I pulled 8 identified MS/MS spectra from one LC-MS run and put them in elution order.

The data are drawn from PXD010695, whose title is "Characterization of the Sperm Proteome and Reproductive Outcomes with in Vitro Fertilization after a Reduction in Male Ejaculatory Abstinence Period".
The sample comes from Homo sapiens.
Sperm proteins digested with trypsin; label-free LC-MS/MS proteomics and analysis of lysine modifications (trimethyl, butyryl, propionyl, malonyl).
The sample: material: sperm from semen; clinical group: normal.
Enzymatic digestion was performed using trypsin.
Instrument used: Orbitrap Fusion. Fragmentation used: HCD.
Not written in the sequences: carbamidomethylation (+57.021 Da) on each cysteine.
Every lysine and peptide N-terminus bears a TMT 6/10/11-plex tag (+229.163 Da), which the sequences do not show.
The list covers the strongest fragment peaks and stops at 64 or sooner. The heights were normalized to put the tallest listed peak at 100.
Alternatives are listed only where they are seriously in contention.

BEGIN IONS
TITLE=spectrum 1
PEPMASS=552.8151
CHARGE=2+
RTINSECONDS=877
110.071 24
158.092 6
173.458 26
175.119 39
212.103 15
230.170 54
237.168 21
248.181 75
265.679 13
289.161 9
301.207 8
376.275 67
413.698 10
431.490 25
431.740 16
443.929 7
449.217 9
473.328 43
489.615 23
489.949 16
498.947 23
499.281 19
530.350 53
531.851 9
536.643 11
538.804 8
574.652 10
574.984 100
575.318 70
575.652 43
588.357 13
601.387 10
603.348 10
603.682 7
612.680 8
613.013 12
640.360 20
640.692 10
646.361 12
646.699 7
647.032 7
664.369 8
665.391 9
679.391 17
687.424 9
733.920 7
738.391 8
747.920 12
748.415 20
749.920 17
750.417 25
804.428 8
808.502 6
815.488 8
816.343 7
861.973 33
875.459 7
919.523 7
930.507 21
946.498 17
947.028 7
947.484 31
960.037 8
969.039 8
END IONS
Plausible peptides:
1) ASLSVQDR - 90%
Identified fragments:
ion	m/z
y1	175.119
y7	804.428
b1	301.207
b4	588.357
b5	687.424
b6	815.488
b7	930.507
y1-NH3	158.092
a3	473.328
tag ion	230.170

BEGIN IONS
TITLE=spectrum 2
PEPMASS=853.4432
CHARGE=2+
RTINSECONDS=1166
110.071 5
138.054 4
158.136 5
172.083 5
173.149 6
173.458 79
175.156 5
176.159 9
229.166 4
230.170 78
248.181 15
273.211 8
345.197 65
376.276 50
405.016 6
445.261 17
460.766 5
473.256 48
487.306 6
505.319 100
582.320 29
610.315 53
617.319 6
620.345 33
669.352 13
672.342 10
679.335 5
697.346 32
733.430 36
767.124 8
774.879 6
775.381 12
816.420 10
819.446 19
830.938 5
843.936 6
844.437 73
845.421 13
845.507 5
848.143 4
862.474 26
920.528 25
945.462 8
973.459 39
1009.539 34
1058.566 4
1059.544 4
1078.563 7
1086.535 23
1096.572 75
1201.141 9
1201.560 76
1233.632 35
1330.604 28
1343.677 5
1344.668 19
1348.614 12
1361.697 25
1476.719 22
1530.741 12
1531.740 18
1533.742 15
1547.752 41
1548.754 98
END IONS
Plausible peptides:
1) DQHSFELDEK - 99%
Identified fragments:
ion	m/z
y1	376.276
y2	505.319
y3	620.345
y4	733.430
y5	862.474
y6	1009.539
y7	1096.572
y8	1233.632
y8++	617.319
y9	1361.697
b1	345.197
b2	473.256
b3	610.315
b4	697.346
b6	973.459
b7	1086.535
b8	1201.560
b9	1330.604
y2-H2O	487.306
y7-H2O	1078.563
y9-H2O	1343.677
y9-NH3	1344.668
y9-H2O++	672.342
b4-H2O	679.335
a2	445.261
a3	582.320
a4	669.352
a6	945.462
precursor-H2O++	844.437
immonium H	110.071
tag ion	230.170

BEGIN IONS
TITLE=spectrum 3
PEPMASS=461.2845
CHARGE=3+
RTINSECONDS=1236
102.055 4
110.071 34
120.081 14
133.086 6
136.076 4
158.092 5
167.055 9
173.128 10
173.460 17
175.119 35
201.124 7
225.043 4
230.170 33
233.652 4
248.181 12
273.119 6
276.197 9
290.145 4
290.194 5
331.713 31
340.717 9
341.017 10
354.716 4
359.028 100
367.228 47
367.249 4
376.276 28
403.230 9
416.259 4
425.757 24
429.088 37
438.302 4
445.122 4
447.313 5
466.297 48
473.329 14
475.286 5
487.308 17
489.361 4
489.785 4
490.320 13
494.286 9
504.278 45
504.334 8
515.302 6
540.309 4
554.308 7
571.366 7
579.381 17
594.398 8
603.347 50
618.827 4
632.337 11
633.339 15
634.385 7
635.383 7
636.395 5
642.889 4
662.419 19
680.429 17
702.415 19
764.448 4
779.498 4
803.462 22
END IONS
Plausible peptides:
1) HVLTVVTIDR - 99%
Identified fragments:
ion	m/z
y1	175.119
y2	290.145
y3	403.230
y4	504.278
y5	603.347
y6	702.415
y7	803.462
b1	367.228
b2	466.297
b2++	233.652
b3	579.381
b3++	290.194
b4	680.429
b4++	340.717
b5	779.498
y1-NH3	158.092
y2-NH3	273.119
b4-H2O	662.419
b4-H2O++	331.713
a2	438.302
int TV-CO	173.128
int TV	201.124
immonium H	110.071
tag ion	230.170

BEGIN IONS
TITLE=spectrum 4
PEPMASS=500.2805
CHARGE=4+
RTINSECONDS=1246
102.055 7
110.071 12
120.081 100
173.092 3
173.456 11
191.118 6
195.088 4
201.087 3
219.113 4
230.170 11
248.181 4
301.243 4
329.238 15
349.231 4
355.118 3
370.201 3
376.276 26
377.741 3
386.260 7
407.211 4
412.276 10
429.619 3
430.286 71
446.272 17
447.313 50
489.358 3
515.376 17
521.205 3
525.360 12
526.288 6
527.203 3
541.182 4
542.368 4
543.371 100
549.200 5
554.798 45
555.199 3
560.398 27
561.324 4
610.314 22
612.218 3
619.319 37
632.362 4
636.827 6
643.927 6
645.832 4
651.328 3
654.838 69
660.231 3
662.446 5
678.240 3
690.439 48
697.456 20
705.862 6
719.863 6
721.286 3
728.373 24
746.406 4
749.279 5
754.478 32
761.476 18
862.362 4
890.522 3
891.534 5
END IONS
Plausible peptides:
1) VTIFAEGCHGHLAK - 99%
Identified fragments:
ion	m/z
y1	376.276
y2	447.313
y3	560.398
y4	697.456
y4++	349.231
y5	754.478
y5++	377.741
y6	891.534
y6++	446.272
y7++	526.288
y8++	554.798
y8+++	370.201
y9++	619.319
y10++	654.838
y11++	728.373
b1	329.238
b2	430.286
b3	543.371
b4	690.439
b5	761.476
b6	890.522
b10++	651.328
b11++	719.863
y9-H2O++	610.314
y10-H2O++	645.832
b2-H2O	412.276
b3-H2O	525.360
a1	301.243
a3	515.376
a4	662.446
int AE-CO	173.092
int FA-CO	191.118
int HG	195.088
int AE	201.087
int FA	219.113
int GCH	355.118
immonium E	102.055
immonium H	110.071
immonium F	120.081
tag ion	230.170

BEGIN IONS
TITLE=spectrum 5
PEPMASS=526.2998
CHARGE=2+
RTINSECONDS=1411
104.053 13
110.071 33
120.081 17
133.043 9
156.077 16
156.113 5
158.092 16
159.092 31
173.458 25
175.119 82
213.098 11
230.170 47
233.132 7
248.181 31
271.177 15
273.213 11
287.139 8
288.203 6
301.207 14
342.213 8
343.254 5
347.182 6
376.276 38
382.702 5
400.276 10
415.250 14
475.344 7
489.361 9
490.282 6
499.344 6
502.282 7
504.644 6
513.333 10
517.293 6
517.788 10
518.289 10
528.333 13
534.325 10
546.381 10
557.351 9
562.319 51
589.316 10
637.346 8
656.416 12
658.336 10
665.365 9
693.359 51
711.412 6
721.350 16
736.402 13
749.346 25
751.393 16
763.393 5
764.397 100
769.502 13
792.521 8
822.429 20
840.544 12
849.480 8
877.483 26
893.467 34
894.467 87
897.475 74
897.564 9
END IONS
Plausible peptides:
1) ANFMAIR - 99%
Identified fragments:
ion	m/z
y1	175.119
y2	288.203
y4	490.282
y5	637.346
y6	751.393
b1	301.207
b2	415.250
b3	562.319
b4	693.359
b5	764.397
b6	877.483
y1-NH3	158.092
y2-NH3	271.177
y3-NH3	342.213
a1	273.213
a3	534.325
a4	665.365
a5	736.402
a6	849.480
precursor-H2O++	517.293
precursor-NH3++	517.788
immonium M	104.053
immonium F	120.081
tag ion	230.170
precursor-NH3++ iso1	518.289

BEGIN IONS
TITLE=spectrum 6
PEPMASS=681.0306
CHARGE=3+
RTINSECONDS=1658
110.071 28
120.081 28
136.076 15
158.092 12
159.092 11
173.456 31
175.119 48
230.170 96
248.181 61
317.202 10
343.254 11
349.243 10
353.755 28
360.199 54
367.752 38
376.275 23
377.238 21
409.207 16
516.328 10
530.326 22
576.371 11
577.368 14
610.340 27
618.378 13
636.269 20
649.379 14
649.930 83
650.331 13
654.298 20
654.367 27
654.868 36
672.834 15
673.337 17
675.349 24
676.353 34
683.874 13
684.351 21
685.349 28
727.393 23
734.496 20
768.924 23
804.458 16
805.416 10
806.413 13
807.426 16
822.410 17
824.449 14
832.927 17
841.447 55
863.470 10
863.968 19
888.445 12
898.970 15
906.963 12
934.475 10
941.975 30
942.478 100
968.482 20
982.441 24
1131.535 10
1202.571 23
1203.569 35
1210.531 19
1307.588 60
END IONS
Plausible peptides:
1) FKPPMCFSLDNAR - 99%
Identified fragments:
ion	m/z
y1	175.119
y3	360.199
y7	822.410
y8	982.441
y10	1210.531
y11	1307.588
y11++	654.298
y12++	832.927
b1	377.238
b2	734.496
b2++	367.752
b5++	530.326
b6++	610.340
b7++	683.874
b8++	727.393
b10++	841.447
y1-NH3	158.092
a1	349.243
immonium F	120.081
tag ion	230.170

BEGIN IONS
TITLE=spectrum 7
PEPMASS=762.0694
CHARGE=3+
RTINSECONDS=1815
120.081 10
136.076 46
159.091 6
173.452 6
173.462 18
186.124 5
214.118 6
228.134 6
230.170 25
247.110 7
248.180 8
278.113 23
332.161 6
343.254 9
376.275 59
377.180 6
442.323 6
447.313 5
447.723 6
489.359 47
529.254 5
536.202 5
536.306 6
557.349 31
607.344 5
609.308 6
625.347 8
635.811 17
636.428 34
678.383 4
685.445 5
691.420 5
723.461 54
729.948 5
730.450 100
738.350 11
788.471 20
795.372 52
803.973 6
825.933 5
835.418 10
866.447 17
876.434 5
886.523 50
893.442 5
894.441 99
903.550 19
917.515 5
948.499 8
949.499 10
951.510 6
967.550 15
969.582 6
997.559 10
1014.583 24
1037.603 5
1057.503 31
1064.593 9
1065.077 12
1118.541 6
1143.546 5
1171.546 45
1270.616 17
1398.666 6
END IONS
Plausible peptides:
1) YSEEGVYNVQYSFIK - 99%
Identified fragments:
ion	m/z
y1	376.275
y2	489.359
y3	636.428
y4	723.461
y5	886.523
y6	1014.583
b3	609.308
b4	738.350
b5	795.372
b6	894.441
b7	1057.503
b8	1171.546
b9	1270.616
b10	1398.666
y6-NH3	997.559
b6-H2O	876.434
a6	866.447
a8	1143.546
int NV-CO	186.124
int NV	214.118
int VQ	228.134
int YN	278.113
int VYN	377.180
immonium F	120.081
immonium Y	136.076
tag ion	230.170

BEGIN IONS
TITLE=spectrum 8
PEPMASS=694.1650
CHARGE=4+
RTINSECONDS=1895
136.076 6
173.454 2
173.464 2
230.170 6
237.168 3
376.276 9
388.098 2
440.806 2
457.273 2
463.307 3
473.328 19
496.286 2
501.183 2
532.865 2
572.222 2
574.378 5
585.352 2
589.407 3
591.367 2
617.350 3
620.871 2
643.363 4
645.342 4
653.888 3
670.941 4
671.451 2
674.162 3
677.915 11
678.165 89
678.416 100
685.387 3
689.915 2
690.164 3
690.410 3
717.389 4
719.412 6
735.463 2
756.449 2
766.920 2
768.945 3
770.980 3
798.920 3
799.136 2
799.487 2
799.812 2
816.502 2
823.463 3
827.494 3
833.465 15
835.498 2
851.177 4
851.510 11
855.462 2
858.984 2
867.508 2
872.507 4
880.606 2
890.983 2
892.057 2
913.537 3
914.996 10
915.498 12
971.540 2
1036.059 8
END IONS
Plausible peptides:
1) M[Oxidation]KQELEAEYLAIFKK - 90%
Identified fragments:
ion	m/z
y1	376.276
y3	880.606
y3++	440.806
y5++	532.865
y6++	589.407
y7++	670.941
y8++	735.463
y9++	770.980
y10++	835.498
y14+++	799.812
b4++	496.286
b6++	617.350
b8++	717.389
b9++	798.920
b10++	855.462
b11++	890.983
precursor-CH4SO++++	678.165
precursor-NH3++++	689.915
immonium Y	136.076
tag ion	230.170
precursor-CH4SO++++ iso1	678.416
precursor-NH3++++ iso1	690.164
precursor-NH3++++ iso2	690.410